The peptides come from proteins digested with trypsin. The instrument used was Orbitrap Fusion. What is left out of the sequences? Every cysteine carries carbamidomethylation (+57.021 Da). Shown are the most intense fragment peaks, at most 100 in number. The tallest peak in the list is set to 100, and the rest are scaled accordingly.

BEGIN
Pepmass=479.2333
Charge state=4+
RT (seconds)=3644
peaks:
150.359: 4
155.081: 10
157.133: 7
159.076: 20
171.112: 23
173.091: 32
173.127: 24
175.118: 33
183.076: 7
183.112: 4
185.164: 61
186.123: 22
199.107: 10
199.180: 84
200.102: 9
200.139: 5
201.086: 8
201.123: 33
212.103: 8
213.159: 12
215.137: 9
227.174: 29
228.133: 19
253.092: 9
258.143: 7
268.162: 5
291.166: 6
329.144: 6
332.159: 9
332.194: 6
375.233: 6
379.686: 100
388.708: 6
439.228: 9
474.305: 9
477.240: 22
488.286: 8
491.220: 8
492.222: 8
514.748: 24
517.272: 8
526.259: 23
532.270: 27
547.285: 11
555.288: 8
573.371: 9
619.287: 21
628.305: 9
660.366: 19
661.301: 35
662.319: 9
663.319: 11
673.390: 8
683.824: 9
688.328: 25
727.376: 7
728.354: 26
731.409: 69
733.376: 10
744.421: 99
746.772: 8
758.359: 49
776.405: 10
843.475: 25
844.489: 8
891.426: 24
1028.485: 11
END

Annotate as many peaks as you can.
155.081 [b2-H2O], 173.091 [b2], 175.118 [y1], 332.159 [y5 2+], 388.708 [y6 2+], 439.228 [y3], 514.748 [y8 2+], 526.259 [y4], 628.305 [y11 2+], 663.319 [y5], 683.824 [y12-H2O 2+], 728.354 [y13 2+], 776.405 [y6], 891.426 [y7], 1028.485 [y8]

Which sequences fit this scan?
TASAQAEGGIHDLHSYTR
Match confidence: very high

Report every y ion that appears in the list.
y1, y3, y4, y5, y6, y7, y8, y11 and y13.

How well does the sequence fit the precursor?
Compared with the calculated m/z (479.2330), the error amounts to +0.7 ppm.

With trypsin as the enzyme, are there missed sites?
The peptide contains none.